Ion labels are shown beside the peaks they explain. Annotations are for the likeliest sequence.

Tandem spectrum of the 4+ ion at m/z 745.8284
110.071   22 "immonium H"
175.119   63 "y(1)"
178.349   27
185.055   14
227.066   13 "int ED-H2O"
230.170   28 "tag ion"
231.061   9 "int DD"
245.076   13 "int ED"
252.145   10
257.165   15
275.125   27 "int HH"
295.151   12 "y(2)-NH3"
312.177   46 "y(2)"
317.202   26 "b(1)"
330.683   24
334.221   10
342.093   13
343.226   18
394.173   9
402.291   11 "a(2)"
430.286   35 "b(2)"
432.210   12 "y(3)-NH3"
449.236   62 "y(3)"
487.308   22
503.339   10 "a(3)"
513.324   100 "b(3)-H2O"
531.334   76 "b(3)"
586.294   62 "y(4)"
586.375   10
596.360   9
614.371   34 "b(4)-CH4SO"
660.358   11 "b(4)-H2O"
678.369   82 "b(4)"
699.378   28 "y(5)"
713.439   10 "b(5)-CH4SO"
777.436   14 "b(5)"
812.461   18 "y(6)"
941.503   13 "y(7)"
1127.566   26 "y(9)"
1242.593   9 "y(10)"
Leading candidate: (+229.16)-SLTM(+15.99)VEDNEDDDEDGEELLHHHR
Match confidence: almost certain
Mods: a TMT 6/10/11-plex tag on the N-terminus and oxidation on M4 | Chemical formula: C118[13C]4H187N34[15N]O50S | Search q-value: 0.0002

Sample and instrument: Species listed for the study: Homo sapiens and Mus musculus. Recorded for this sample: material: patient-derived xenograft tumor; clinical group: ER-positive breast cancer; fraction: 04. enzyme=trypsin. Note that the data were acquired on LTQ Orbitrap with HCD fragmentation.